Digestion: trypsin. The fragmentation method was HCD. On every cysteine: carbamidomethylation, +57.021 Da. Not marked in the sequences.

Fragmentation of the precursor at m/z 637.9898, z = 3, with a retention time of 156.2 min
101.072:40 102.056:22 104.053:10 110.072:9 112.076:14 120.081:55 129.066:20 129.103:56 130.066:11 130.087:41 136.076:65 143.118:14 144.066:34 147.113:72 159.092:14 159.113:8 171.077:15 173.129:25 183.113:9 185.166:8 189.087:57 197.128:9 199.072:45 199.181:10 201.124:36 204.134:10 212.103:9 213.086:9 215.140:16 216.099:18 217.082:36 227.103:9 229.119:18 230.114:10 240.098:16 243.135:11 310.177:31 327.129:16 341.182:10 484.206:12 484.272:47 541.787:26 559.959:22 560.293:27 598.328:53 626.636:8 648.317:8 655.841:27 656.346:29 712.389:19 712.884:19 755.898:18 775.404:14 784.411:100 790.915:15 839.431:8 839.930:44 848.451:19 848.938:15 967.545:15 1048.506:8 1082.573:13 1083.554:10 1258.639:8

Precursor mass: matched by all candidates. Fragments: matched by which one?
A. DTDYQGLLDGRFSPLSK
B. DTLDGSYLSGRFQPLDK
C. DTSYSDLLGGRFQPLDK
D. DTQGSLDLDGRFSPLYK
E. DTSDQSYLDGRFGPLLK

D

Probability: 99%
Annotated peaks:
ion	m/z
y1	147.113
y2	310.177
y8	967.545
y8^2	484.272
y9	1082.573
y9^2	541.787
y10^2	598.328
y11^2	655.841
y12^2	712.389
y13^2	755.898
y14^2	784.411
b2	217.082
y1-H2O	129.103
y1-NH3	130.087
y14-H2O^2	775.404
y15-H2O^2	839.431
y15-NH3^2	839.930
b2-H2O	199.072
b3-H2O	327.129
a2	189.087
internal-SL-CO	173.129
internal-SL-H2O	183.113
internal-SL	201.124
internal-TQ-H2O	212.103
internal-LD	229.119
internal-TQ	230.114
imm. Q	101.072
imm. F	120.081
imm. Y	136.076
y11^2 iso1	656.346
y12^2 iso1	712.884